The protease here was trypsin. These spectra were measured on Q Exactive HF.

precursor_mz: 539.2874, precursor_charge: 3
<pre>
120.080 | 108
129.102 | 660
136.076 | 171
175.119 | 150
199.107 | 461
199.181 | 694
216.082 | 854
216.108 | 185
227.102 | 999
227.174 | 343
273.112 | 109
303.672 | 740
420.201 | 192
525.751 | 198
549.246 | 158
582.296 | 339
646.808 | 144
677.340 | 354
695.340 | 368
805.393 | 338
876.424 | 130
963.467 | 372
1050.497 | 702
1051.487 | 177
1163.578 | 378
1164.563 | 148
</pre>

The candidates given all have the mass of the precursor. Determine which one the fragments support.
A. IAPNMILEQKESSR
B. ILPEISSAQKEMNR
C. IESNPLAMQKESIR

B.

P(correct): 99%
Assignments:
* 175.119 = y1
* 420.201 = y3
* 549.246 = y4
* 677.340 = y5
* 805.393 = y6
* 876.424 = y7
* 963.467 = y8
* 1050.497 = y9
* 525.751 = y9^2
* 1163.578 = y10
* 582.296 = y10^2
* 646.808 = y11^2
* 695.340 = y12^2
* 227.174 = b2
* 199.181 = a2
* 199.107 = internal PE-28
* 227.102 = internal PE